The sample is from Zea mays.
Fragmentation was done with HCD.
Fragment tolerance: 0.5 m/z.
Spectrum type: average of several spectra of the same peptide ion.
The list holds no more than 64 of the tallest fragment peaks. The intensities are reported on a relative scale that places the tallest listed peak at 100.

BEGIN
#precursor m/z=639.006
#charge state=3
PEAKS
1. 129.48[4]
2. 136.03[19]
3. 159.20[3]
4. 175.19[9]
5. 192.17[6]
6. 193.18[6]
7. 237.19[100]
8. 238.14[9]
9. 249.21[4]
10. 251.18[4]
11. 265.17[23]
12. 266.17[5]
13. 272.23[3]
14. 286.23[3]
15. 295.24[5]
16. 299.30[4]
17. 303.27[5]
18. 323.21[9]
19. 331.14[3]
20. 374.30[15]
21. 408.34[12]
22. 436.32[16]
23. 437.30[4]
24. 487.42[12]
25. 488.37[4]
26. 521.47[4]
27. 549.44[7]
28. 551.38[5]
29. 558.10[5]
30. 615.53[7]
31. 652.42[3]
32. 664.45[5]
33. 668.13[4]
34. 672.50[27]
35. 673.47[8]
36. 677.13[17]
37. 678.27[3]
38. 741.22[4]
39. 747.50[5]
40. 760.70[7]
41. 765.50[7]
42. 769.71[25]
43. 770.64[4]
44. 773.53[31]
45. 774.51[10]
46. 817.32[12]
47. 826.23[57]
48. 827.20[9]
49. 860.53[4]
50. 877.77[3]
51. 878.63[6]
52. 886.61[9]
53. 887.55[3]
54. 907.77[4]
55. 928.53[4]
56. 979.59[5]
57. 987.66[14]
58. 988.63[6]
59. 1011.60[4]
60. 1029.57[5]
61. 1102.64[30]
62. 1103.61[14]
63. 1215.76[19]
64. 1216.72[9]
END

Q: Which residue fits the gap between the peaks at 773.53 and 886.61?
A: The separation is 113.08, consistent with leucine or isoleucine (L/I) at residue mass 113.08.

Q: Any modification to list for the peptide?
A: No, none.

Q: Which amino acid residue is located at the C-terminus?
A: R, that is, arginine.

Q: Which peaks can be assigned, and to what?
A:
- 175.19: y1
- 303.27: y2
- 374.30: y3
- 487.42: y4
- 615.53: y5
- 672.50: y6
- 773.53: y7
- 886.61: y8
- 987.66: y9
- 1102.64: y10
- 1215.76: y11
- 677.13: y12++
- 741.22: y14++
- 769.71: y15++
- 826.23: y16++
- 907.77: y17++
- 265.17: b2
- 928.53: b9
- 1029.57: b10
- 286.23: y2-NH3
- 1011.60: b10-H2O
- 237.19: a2
- 136.03: imm(Y)
- 488.37: y4 M+1
- 673.47: y6 M+1
- 774.51: y7 M+1
- 887.55: y8 M+1
- 988.63: y9 M+1
- 1103.61: y10 M+1
- 1216.72: y11 M+1

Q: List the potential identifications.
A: TYIGGAHLDTLTGQLAQR - 99%

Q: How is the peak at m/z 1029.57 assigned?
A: m/z 1029.57 is identified as b10, representing the first 10 residues (TYIGGAHLDT), charge 1+.

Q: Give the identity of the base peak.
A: m/z 237.19: a2, the first 2 residues (TY), charge 1+, minus CO.

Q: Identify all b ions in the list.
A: b2, b9 and b10.